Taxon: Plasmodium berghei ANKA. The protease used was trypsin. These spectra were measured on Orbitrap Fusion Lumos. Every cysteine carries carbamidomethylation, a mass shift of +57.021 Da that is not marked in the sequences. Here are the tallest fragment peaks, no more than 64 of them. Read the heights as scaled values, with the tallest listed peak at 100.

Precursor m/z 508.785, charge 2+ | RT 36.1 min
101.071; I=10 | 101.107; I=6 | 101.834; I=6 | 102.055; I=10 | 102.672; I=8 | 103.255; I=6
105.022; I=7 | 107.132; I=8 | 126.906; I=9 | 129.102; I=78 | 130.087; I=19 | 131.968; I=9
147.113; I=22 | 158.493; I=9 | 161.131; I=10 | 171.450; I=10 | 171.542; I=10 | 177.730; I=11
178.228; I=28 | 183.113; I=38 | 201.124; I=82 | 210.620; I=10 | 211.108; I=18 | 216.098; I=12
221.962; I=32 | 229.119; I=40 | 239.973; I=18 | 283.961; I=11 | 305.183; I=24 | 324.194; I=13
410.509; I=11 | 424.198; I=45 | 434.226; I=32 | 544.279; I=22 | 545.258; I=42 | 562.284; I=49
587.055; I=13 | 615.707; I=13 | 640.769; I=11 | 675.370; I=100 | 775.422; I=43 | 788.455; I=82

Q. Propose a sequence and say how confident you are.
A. EVIIQEGTK
Chance of being right: 99%
Other possibilities: n/a

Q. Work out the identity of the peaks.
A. 147.113 = y(1); 305.183 = y(3); 434.226 = y(4); 562.284 = y(5); 675.370 = y(6); 788.455 = y(7); 229.119 = b(2); 129.102 = y(1)-H2O; 130.087 = y(1)-NH3; 544.279 = y(5)-H2O; 545.258 = y(5)-NH3; 211.108 = b(2)-H2O; 324.194 = b(3)-H2O; 102.055 = a(1); 201.124 = a(2); 101.071 = imm. Q; 101.107 = imm. K

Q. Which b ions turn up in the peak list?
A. b2.

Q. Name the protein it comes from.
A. Glideosome-associated connector (PBANKA_1137800, A0A509APX7), residues 548 to 556.